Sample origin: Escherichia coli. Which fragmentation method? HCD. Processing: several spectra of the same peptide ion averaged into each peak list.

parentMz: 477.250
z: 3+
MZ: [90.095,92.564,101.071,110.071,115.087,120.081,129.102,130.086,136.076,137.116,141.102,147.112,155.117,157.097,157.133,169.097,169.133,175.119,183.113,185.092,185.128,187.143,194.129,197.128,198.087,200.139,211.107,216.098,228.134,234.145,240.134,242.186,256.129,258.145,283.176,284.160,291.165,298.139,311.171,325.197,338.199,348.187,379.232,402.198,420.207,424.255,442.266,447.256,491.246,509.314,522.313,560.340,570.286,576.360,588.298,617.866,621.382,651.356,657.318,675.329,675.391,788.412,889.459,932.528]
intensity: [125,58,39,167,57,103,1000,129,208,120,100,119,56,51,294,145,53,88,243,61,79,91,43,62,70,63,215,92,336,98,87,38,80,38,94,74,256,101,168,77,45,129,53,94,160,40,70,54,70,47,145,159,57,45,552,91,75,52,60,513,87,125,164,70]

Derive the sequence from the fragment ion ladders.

The precursor at m/z 477.250, charge 3+, has a neutral mass of 1428.728 Da.

y fragments, read from the C-terminus, starting with one water and one proton (19.018):
y1 147.112: +128.094 = K
y2 234.145: +87.033 = S
y3 291.165: +57.020 = G
y4 420.207: +129.042 = E
y5 491.246: +71.039 = A
y6 588.298: +97.052 = P
y7 675.329: +87.031 = S
y8 788.412: +113.083 = L/I
y9 889.459: +101.047 = T
From: last y ion; to: whole peptide (MH+); difference: 540.28 = an open gap

Result: [540.28]TLSPAEGSK, incomplete where a mass is shown. L is written for L/I.

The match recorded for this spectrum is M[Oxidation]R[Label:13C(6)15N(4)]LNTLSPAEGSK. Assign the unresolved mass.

540.28 = M[Oxidation]R[Label:13C(6)15N(4)]LN (calculated 540.272)
Calculated mass 1428.727 Da; observed 1428.728 Da.

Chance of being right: 99%
Assignments: 129.10 (y1-H2O); 588.30 (y6); 675.33 (y7); 291.17 (y3); 889.46 (y9); 420.21 (y4); 130.09 (y1-NH3); 788.41 (y8); 147.11 (y1); 298.14 (PAE internal); 234.15 (y2); 402.20 (y4-H2O); 256.13 (SPA internal); 442.27 (LNTL internal); 491.25 (y5); 657.32 (y7-H2O); 570.29 (b10 2+)